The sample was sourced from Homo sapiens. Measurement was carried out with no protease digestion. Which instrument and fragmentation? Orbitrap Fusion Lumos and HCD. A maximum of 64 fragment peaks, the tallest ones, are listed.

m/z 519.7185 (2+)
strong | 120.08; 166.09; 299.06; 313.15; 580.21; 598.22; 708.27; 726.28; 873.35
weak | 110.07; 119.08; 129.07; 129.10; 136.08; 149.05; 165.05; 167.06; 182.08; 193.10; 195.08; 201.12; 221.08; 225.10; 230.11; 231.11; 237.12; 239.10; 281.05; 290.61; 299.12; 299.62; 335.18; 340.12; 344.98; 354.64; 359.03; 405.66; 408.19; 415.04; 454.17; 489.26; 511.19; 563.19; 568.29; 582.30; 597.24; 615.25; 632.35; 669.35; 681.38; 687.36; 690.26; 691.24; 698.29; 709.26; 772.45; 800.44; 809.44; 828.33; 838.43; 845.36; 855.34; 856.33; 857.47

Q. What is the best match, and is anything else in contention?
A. SHDNGSQFF
Reliability: very strong, 99%

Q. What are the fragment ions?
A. 166.09 -> y1 +F, 313.15 -> y2 +F, 225.10 -> b2 +SH, 340.12 -> b3 +D, 454.17 -> b4 +N, 511.19 -> b5 +G, 598.22 -> b6 +S, 299.62 -> b6 2+, 726.28 -> b7 +Q, 873.35 -> b8 +F, 580.21 -> b6-H2O, 290.61 -> b6-H2O 2+, 708.27 -> b7-H2O, 354.64 -> b7-H2O 2+, 855.34 -> b8-H2O, 856.33 -> b8-NH3, 698.29 -> a7, 845.36 -> a8, 110.07 -> imm(H), 120.08 -> imm(F)